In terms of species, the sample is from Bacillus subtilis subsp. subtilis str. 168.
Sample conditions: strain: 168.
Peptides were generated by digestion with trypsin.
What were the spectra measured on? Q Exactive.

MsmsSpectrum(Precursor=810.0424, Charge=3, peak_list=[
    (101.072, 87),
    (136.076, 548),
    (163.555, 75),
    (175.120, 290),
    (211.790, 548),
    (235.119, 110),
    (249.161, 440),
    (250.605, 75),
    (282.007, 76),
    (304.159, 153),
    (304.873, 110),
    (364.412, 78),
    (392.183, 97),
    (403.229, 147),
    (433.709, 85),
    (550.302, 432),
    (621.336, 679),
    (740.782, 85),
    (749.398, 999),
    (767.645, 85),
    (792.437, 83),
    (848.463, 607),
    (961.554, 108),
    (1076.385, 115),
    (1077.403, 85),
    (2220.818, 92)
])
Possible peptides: {"IYDPHTYEGM[Oxidation]EDLVQAFVER": 0.90}
Modified residues: oxidation on M10
Monoisotopic mass: 2427.1053 Da
Bonds covered: 9 of 19
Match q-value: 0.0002
Protein: Phosphate acetyltransferase (pta, P39646)
Taxon: Bacillus subtilis
Precursor neutral mass: 2427.105 Da
Order taken from the database: I1-D3, P4-D12
Peak annotations: 101.072: Imm-Q; 136.076: Imm-Y; 175.120: y1+; 235.119: int. PH; 249.161: a2+; 304.159: y2+; 392.183: b3+; 403.229: y3+; 550.302: y4+; 621.336: y5+; 749.398: y6+; 848.463: y7+; 961.554: y8+